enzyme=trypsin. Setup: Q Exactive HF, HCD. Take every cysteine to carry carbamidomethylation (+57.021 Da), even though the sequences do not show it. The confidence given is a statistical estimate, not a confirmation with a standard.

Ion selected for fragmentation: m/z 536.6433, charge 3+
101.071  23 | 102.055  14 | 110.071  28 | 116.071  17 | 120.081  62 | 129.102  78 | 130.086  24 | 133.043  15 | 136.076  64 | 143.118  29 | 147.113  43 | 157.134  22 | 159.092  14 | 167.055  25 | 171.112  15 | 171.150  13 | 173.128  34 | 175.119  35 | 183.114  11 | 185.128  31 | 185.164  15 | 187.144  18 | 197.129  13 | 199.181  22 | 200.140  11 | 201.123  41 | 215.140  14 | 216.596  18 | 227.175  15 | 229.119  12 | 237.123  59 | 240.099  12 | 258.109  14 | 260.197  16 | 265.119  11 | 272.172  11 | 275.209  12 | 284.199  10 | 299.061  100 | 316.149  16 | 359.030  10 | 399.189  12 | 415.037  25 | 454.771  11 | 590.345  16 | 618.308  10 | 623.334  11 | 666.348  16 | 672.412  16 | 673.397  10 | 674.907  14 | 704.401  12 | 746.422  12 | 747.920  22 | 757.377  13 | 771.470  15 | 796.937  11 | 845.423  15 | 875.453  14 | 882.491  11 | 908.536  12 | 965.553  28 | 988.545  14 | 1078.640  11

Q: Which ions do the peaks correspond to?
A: y(1) (147.11) | y(2) (260.20) | y(6) (672.41) | y(7) (771.47) | y(8) (908.54) | y(8) 2+ (454.77) | y(9) (965.55) | y(10) (1078.64) | y(11) 2+ (590.35) | y(13) 2+ (704.40) | y(14) 2+ (747.92) | b(2) (201.12) | b(3) (316.15) | y(1)-H2O (129.10) | y(1)-NH3 (130.09) | b(2)-H2O (183.11) | b(13)-NH3 2+ (666.35) | a(2) (173.13) | imm(Q) (101.07) | imm(H) (110.07)

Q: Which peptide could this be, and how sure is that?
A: ISDLTLGHVNGLQLK (secure, 99%)

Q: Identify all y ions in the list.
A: y1, y2, y6, y7, y8, y9, y10, y11, y13 and y14.